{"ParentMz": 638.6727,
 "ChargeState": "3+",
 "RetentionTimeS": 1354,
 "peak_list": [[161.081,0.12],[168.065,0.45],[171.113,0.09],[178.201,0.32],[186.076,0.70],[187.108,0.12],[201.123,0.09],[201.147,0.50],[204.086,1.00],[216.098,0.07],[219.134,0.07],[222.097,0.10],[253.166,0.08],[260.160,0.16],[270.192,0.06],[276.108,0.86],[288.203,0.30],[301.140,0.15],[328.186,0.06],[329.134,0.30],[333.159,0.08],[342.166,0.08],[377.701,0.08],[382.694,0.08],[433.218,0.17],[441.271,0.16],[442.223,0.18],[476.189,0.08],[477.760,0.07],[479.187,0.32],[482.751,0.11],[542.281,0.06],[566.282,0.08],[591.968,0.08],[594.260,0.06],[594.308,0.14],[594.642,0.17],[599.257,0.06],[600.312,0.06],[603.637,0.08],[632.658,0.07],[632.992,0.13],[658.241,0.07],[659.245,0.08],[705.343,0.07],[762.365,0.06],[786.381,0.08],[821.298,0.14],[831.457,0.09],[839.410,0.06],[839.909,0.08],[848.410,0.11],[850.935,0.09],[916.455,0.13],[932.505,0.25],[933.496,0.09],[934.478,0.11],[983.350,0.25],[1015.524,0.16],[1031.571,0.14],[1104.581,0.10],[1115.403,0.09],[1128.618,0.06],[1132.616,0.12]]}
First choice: STGRGHSVTVTNDGATILK [high, 90%]
Modifications: none
Precursor error: -0.2 ppm
Intensity explained: 15%
Cleavages seen: 5 of 18
Stretches of unproven order: S1-S7, N12-K19
Assigned peaks:
  333.159 b7-H2O^2+
  342.166 b7^2+
  382.694 b8-H2O^2+
  433.218 b9-H2O^2+
  442.223 b9^2+
  482.751 b10-H2O^2+
  542.281 b11^2+
  632.992 p-NH3^3+
  762.365 b16-H2O^2+
  831.457 y8
  932.505 y9
  1031.571 y10
  1132.616 y11

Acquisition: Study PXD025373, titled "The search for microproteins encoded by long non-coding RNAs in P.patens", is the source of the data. Organism(s): Physcomitrium patens. Experimental condition: material: gametophore; extract: endogenous peptides. No protease step here; the peptides were measured undigested. Instrument = Q Exactive HF; fragmentation = HCD.